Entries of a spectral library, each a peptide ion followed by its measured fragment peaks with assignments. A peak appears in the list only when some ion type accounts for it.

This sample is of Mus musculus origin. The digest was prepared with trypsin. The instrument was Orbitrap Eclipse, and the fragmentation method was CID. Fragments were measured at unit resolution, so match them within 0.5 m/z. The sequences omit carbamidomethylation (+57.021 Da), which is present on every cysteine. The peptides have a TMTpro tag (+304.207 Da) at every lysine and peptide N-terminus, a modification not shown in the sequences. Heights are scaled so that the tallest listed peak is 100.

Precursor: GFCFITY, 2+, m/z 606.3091
#1 182.0 : 4 y1
#2 283.1 : 44 y2
#3 396.3 : 6 y3
#4 543.3 : 2 y4
#5 597.5 : 32 prec-H2O 2+
#6 669.4 : 5 b3
#7 816.4 : 16 b4
#8 929.5 : 100 b5
#9 930.4 : 8 b5 isotope
#10 1030.6 : 8 b6
Match probability: 98%

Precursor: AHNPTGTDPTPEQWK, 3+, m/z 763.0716
#1 451.4 : 26 y1
#2 496.5 : 77 y5 2+
#3 549.9 : 100 b8 2+
#4 586.3 : 8 y7-H2O 2+
#5 595.3 : 42 y7 2+
#6 627.5 : 29 b3
#7 637.4 : 35 y2
#8 638.4 : 12 y2 isotope
#9 649.1 : 59 b10 2+
#10 653.1 : 10 y8 2+
#11 747.5 : 12 y3-H2O
#12 825.8 : 22 b13 2+
#13 831.2 : 25 y12 2+
#14 888.3 : 8 y13 2+
#15 918.8 : 8 b14 2+
#16 991.6 : 66 y5
#17 992.6 : 36 y5 isotope
#18 1098.5 : 72 b8
#19 1099.6 : 37 b8 isotope
#20 1189.6 : 36 y7
#21 1190.6 : 22 y7 isotope
#22 1296.6 : 15 b10
#23 1304.6 : 5 y8
#24 1305.7 : 4 y8 isotope
Match probability: 99%

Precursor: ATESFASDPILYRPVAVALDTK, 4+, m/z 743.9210
#1 451.4 : 30 y1
#2 452.5 : 3 y1 isotope
#3 456.5 : 17 b6 2+
#4 552.4 : 21 y2
#5 553.4 : 4 y2 isotope
#6 606.4 : 7 b3
#7 649.4 : 32 y3-H2O
#8 650.4 : 8 y3-H2O isotope
#9 667.4 : 32 y3
#10 668.4 : 10 y3 isotope
#11 675.3 : 13 b4-H2O
#12 687.5 : 4 y10 2+
#13 693.4 : 4 b4
#14 719.1 : 26 b11 2+
#15 762.5 : 10 y4-H2O
#16 769.4 : 15 y11 2+
#17 780.5 : 5 y4
#18 800.6 : 17 b12 2+
#19 840.4 : 5 b5
#20 878.8 : 54 b13 2+
#21 911.5 : 3 b6
#22 921.5 : 15 y14-H2O 2+
#23 930.5 : 4 y14 2+
#24 976.8 : 13 b15 2+
#25 1012.4 : 35 b16 2+
#26 1061.9 : 40 b17 2+
#27 1097.5 : 100 b18 2+
#28 1113.5 : 21 b8
#29 1114.5 : 11 b8 isotope
#30 1154.0 : 14 b19 2+
Match probability: 99%

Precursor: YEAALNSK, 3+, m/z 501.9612
#1 326.7 : 31 y3 2+
#2 370.3 : 40 b4 2+
#3 383.3 : 12 y4 2+
#4 426.9 : 73 b5 2+
#5 451.5 : 69 y1
#6 483.9 : 23 b6 2+
#7 520.4 : 9 y2-H2O
#8 527.4 : 65 b7 2+
#9 538.5 : 39 y2
#10 579.3 : 9 b2-H2O
#11 580.3 : 4 b2-H2O isotope
#12 597.4 : 3 b2
#13 634.4 : 24 y3-H2O
#14 652.5 : 29 y3
#15 653.5 : 5 y3 isotope
#16 668.5 : 18 b3
#17 739.5 : 100 b4
#18 740.5 : 14 b4 isotope
#19 852.5 : 50 b5
#20 853.7 : 4 b5 isotope
#21 966.5 : 3 b6
Match probability: 99%